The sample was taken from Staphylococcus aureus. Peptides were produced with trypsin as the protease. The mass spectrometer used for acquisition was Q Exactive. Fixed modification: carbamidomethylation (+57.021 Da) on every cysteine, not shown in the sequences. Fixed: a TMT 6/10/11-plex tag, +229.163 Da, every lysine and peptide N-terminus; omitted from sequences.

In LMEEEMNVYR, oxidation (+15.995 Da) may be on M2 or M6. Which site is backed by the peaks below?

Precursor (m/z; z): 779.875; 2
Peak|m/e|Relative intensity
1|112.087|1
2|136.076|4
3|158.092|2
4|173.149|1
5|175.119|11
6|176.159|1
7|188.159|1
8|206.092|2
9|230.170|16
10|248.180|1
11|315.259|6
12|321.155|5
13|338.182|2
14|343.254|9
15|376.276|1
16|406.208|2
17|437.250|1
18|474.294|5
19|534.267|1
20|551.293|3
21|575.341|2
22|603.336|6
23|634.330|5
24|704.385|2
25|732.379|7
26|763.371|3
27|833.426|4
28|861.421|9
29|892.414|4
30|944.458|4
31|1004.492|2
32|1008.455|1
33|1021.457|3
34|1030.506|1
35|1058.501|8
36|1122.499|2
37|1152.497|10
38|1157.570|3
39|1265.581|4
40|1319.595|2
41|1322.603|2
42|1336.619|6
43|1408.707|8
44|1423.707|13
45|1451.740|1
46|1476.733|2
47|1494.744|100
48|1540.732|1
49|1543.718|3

Result: site M6, LMEEEM(+15.99)NVYR. When tested against b3 at 603.336, b4 at 732.379 and b5 at 861.421, the placement at M6 holds and the placement at M2 does not.

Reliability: very high
Explained peaks: 112.087 = Imm-R-NH3, 136.076 = Imm-Y, 158.092 = y1-NH3, 175.119 = y1, 230.170 = cleaved tag, 315.259 = a1, 321.155 = y2-NH3, 338.182 = y2, 343.254 = b1, 437.250 = y3, 474.294 = b2, 534.267 = y4-NH3, 551.293 = y4, 575.341 = a3, 603.336 = b3, 634.330 = y5-CH4SO, 704.385 = a4, 732.379 = b4, 763.371 = y6-CH4SO, 833.426 = a5, 861.421 = b5, 892.414 = y7-CH4SO, 944.458 = b6-CH4SO, 1008.455 = b6, 1021.457 = y8-CH4SO, 1058.501 = b7-CH4SO, 1122.499 = b7, 1152.497 = y9-CH4SO, 1157.570 = b8-CH4SO